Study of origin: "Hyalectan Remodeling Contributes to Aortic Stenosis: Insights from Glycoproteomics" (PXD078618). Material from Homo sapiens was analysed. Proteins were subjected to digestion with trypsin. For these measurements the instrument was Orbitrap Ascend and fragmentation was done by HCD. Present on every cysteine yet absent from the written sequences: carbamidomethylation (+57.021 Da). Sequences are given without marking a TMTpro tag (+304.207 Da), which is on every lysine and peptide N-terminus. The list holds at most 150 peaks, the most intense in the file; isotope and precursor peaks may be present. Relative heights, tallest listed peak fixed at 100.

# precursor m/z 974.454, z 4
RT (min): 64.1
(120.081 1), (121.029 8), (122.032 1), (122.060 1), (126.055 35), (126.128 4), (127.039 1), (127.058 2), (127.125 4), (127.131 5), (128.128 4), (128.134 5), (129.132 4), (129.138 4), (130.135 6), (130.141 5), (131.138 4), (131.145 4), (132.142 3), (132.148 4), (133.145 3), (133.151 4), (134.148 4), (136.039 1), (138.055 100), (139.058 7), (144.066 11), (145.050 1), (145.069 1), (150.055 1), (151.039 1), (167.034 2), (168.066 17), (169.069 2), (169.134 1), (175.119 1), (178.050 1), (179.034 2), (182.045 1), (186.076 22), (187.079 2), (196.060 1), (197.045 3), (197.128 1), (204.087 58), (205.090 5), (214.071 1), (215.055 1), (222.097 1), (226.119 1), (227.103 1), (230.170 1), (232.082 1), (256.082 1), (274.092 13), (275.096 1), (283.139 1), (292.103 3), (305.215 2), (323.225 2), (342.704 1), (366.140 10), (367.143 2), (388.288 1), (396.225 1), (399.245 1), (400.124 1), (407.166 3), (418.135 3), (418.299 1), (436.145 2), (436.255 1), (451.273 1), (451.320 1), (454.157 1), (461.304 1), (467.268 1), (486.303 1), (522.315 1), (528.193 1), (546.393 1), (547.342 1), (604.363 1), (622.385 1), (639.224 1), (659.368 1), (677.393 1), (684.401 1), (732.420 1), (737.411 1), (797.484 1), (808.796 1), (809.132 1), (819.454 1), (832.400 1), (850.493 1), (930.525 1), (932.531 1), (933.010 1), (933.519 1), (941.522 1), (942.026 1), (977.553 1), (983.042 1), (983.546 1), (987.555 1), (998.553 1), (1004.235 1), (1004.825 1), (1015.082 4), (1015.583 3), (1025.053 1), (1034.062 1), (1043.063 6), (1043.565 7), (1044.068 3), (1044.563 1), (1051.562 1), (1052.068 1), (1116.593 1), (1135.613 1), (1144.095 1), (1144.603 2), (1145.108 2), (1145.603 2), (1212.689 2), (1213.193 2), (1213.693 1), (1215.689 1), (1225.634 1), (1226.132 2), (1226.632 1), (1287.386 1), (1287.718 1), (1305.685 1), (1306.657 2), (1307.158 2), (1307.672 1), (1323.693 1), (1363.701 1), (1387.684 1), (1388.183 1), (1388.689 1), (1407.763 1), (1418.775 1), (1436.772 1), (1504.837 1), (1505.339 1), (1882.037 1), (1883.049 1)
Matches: not identified
Measured neutral mass: 3893.787 Da